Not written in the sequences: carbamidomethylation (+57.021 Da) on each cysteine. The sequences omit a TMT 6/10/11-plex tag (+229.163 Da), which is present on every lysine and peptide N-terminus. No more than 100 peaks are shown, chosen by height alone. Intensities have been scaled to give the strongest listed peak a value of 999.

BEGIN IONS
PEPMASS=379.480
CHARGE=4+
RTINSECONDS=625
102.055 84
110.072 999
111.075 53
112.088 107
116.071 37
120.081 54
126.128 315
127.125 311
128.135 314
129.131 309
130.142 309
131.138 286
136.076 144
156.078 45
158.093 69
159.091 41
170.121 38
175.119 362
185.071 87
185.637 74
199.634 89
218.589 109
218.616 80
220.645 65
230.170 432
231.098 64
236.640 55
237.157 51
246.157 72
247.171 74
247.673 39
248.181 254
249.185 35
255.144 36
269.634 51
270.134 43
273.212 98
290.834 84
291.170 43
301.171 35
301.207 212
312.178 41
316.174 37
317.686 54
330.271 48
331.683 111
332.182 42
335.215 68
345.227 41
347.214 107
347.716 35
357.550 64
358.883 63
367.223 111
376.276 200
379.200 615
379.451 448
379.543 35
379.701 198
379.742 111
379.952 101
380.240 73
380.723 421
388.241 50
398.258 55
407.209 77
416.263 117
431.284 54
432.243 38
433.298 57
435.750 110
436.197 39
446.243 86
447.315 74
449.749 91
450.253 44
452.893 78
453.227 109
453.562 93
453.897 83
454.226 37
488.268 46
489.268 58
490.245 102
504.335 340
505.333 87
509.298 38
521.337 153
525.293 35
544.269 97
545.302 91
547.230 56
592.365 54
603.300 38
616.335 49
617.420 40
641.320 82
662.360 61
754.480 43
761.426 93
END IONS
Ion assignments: y1 376.276 | y2 447.315 | y3 504.335 | y4 617.420 | y5 754.480 | b4 662.360 | b4++ 331.683 | b5 761.426 | b6++ 449.749 | imm H 110.072 | whole tag 230.170 | reporter 126.128 | reporter 127.125 | reporter 128.135 | reporter 129.131 | reporter 130.142 | reporter 131.138 | imm H 13C 111.075 | b4++ 13C 332.182 | b6++ 13C 450.253
Suggested sequence: THGHVHLGAK (very strong, 99%)
Modifications: only the fixed ones
Formula: C62[13C]8H113N19[15N]2O16
Theoretical neutral mass: 1513.8883 Da
Bond coverage: 6 of 9
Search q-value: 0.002
Source protein: Nuclear pore membrane glycoprotein 210 (Nup210, P11654)
Taxon: Rattus norvegicus
Observed mass: 1513.891 Da
Order not fixed by the main ion series: T1-H4

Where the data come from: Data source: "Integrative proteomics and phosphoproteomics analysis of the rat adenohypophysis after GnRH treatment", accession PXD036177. The sample under study is from Rattus norvegicus. Conditions of this sample: material: adenohypophysis; multiplexed conditions: negative control and GnRH (gonadorelin) treated. The protease here was trypsin. Measured on Q Exactive HF (HCD).